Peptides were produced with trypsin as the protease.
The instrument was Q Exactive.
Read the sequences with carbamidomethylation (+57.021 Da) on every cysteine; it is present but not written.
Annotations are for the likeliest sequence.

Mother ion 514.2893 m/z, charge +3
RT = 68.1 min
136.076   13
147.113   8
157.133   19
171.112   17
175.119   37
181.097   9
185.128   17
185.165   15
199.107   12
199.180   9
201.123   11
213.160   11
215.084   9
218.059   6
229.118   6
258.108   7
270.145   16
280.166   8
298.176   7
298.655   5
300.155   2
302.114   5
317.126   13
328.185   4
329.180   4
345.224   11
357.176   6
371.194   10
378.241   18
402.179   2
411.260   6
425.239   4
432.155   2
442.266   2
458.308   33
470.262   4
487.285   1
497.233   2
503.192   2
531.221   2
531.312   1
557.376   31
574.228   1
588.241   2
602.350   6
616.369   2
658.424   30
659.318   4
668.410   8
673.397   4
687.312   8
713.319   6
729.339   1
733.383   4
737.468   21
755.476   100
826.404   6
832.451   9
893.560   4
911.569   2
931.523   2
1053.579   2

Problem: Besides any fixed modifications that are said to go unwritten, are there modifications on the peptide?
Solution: No.

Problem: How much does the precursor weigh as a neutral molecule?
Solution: 1539.846 Da, from (m/z − 1.00728) × 3.

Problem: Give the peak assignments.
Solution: {"175.119": "y1", "345.224": "y3", "458.308": "y4", "557.376": "y5", "658.424": "y6", "755.476": "y7", "378.241": "y7 2+", "911.569": "y9", "185.128": "b2", "371.194": "b4", "470.262": "b5", "687.312": "b7", "737.468": "y7-H2O", "893.560": "y9-H2O", "1053.579": "y10-H2O", "157.133": "a2", "442.266": "a5", "659.318": "a7", "171.112": "int VA", "181.097": "int PT-H2O", "185.165": "int VL-CO", "199.107": "int PT", "201.123": "int TV", "213.160": "int VL", "218.059": "int CG", "258.108": "int AAD", "280.166": "int VPT-H2O", "298.176": "int VPT", "317.126": "int VCG", "357.176": "int AADV", "411.260": "int PTVL", "432.155": "int DVCG"}

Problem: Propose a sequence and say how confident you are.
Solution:
1) LAADVCGVPTVLVAR [99%]

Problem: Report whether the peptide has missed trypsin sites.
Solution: None present.